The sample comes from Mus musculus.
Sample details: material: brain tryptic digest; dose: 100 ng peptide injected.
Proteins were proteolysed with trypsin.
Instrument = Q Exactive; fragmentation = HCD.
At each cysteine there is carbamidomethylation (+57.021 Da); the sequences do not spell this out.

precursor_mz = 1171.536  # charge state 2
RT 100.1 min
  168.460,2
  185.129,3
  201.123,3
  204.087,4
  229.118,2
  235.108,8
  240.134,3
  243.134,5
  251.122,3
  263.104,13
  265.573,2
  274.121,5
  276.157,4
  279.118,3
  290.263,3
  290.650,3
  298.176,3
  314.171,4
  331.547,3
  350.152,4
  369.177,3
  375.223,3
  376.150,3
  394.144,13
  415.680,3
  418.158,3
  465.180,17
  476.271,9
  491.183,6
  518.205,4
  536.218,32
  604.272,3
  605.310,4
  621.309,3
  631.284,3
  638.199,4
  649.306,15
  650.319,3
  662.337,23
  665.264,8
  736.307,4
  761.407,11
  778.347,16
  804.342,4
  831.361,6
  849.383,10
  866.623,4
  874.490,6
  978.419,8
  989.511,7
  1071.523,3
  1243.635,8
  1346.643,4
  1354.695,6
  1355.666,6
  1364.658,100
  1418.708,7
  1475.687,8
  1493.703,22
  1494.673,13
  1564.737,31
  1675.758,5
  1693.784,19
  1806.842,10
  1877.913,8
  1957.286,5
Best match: DFMAALEAEPYDDIVGETVEK
Match probability: 99%
Modifications: none; Formula: C103H156N22O38S; Calculated mass: 2341.0672 Da; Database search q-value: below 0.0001; Protein: Microtubule-associated protein 4 (Map4, P27546); Measured neutral mass: 2341.057 Da; Residues the ladder does not order: D1-F2, P10-D12, E20-K21
Identified fragments: {"int. AL": 185.129, "int. TV": 201.123, "int. DI": 229.118, "a2": 235.108, "int. LE": 243.134, "int. FM-CO": 251.122, "b2": 263.104, "int. MAA": 274.121, "y2": 276.157, "int. FM": 279.118, "int. ALE": 314.171, "int. FMA": 350.152, "y3": 375.223, "int. PYD": 376.150, "b3": 394.144, "b4": 465.180, "y4": 476.271, "b5-H2O": 518.205, "b5": 536.218, "y5": 605.310, "a6": 621.309, "b6-H2O": 631.284, "b6": 649.306, "y6": 662.337, "y7": 761.407, "b7": 778.347, "b8-H2O": 831.361, "b8": 849.383, "y8": 874.490, "b9": 978.419, "y9": 989.511, "y12-H2O": 1346.643, "y12": 1364.658, "y13-H2O": 1475.687, "y13": 1493.703, "y14": 1564.737, "y15-H2O": 1675.758, "y15": 1693.784, "y16": 1806.842, "y17": 1877.913}